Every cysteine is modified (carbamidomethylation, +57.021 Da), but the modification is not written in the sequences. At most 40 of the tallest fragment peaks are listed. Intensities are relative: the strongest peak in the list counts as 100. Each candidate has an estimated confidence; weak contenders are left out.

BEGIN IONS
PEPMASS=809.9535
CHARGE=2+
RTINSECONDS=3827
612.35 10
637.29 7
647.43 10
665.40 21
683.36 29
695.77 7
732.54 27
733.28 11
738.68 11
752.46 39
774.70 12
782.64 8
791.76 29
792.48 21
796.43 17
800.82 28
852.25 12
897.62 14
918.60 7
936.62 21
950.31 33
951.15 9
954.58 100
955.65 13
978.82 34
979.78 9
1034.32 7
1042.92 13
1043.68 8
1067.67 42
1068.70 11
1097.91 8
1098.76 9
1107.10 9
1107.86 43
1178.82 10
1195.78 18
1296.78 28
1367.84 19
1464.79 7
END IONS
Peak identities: y5 at 612.35 | y6 at 683.36 | y7 at 796.43 | y8 at 897.62 | y9 at 954.58 | y10 at 1067.67 | y11 at 1195.78 | y12 at 1296.78 | y13 at 1367.84 | y14++ at 752.46 | b6 at 665.40 | b9 at 936.62 | b14 at 1464.79 | b6-H2O at 647.43 | b9-H2O at 918.60 | a6 at 637.29 | precursor-H2O++ at 800.82 | y9 isotope at 955.65 | y10 isotope at 1068.70
Proposed peptides:
1. DK(+8)ATQLGTIANETIK(+8) - 0.99
PTMs: a heavy SILAC label on K2 and a heavy SILAC label on K15
Monoisotopic mass: 1617.8908 Da
Precursor mass error: +1.0 ppm
Intensity explained: 57%
Bond coverage: 11 of 14
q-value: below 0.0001
Measured neutral mass: 1617.892 Da

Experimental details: Species: Staphylococcus aureus subsp. aureus str. Newman. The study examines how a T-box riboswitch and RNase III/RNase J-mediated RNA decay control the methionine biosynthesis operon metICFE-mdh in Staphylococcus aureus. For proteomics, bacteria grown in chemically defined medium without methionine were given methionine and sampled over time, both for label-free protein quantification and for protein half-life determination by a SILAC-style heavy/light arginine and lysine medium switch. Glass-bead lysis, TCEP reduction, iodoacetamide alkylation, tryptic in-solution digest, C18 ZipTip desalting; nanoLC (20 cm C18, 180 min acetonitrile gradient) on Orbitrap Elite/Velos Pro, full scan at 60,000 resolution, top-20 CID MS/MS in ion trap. The peptides result from digestion with trypsin. Fragmentation method: CID. Fragment m/z values are accurate only to about 0.5.